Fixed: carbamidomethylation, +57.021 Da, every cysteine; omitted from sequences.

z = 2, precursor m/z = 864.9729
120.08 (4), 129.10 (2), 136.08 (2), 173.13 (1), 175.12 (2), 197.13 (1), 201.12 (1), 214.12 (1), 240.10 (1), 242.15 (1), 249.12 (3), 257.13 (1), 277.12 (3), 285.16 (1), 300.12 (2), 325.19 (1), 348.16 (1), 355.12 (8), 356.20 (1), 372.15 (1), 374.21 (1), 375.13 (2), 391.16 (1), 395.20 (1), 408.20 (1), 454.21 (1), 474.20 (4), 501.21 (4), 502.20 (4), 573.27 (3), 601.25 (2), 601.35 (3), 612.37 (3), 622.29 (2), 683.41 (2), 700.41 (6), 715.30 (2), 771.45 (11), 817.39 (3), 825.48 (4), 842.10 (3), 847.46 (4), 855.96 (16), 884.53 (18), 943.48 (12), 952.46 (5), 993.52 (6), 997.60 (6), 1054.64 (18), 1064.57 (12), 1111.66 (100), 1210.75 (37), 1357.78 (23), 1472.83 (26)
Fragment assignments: y12 = 1111.66; y13 = 1210.75; y15 = 1472.83; y14 = 1357.78; y9 = 884.53; y11 = 1054.64; parent-18^2 = 855.96; y8 = 771.45; b3-17 = 355.12; y10 = 997.60; y7 = 700.41; b4-17 = 502.20; imm F = 120.08; b4-18 = 501.21; y6 = 601.35; b7-17 = 715.30; b5-17 = 601.25; y1 = 175.12; internal AVA = 242.15; internal VAQG = 356.20; b2 = 257.13; b2-17 = 240.10; internal VGG = 214.12; b3 = 372.15
Best match: QQDFVGGLLAVAQGVAR [high, 99%]
Modified residues: none | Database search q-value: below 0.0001 | Protein match: Protein CASP (TGRH88_064980, A0A7J6JVW5) | Organism: Toxoplasma gondii | Measured neutral mass: 1727.931 Da | Residues the ladder does not order: A12-A16

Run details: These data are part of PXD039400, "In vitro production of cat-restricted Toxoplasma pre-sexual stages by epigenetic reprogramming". Organisms in this study: Homo sapiens and Toxoplasma gondii RH. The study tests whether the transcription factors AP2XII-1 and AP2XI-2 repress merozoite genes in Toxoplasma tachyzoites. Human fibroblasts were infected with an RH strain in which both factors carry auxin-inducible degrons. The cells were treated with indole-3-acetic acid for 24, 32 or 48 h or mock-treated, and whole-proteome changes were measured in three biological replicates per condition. The sample: strain: RH AP2XII-1 mAID / AP2XI-2 mAID; material: infected human foreskin fibroblast cells; genotype: AP2XII-1 and AP2XI-2 conditional double knockdown (auxin-inducible degron); treatment: indole-3-acetic acid (AP2 depletion); time: 48 h; medium: DMEM with 10% fetal bovine serum. The protease used was trypsin. Spectra from Q Exactive HF.